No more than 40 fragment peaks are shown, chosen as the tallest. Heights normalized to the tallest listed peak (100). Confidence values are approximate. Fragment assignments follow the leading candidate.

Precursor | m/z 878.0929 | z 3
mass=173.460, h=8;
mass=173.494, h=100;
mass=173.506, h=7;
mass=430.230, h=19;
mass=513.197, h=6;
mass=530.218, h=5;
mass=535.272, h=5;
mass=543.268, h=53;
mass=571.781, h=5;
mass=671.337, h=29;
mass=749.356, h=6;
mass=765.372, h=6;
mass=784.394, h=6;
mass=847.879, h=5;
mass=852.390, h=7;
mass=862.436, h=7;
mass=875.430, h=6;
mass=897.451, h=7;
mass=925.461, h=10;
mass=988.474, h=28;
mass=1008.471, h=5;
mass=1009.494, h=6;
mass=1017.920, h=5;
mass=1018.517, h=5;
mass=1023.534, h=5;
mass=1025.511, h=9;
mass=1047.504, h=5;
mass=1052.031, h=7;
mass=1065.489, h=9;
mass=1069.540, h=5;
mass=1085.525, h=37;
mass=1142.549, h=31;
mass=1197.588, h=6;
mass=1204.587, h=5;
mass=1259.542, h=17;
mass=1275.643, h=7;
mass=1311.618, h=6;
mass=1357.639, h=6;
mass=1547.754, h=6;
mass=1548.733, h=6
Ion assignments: 543.268 (y11++), 1085.525 (y11), 1142.549 (y12), 671.337 (y7), 988.474 (y10), 430.230 (y4), 925.461 (y21++), 1065.489 (b13), 1275.643 (b15), 1052.031 (y24++), 1547.754 (b19), 1357.639 (y15), 784.394 (y17++), 513.197 (b6-NH3), 875.430 (y9), 1023.534 (y23++), 1008.471 (b12), 530.218 (b6), 571.781 (y12++)
Ranking: {"GNDGSVGPVGPAGPIGSAGPP[+15.9949]GFP[+15.9949]GAP[+15.9949]GP[+15.9949]K": "40%"}

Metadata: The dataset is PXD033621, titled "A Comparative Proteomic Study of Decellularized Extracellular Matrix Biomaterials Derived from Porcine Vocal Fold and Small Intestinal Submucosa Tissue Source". The sample was taken from Sus scrofa. Sample conditions: material: vocal fold; treatment: decellularized. Digestion: trypsin. The mass spectrometer used for acquisition was Orbitrap Fusion.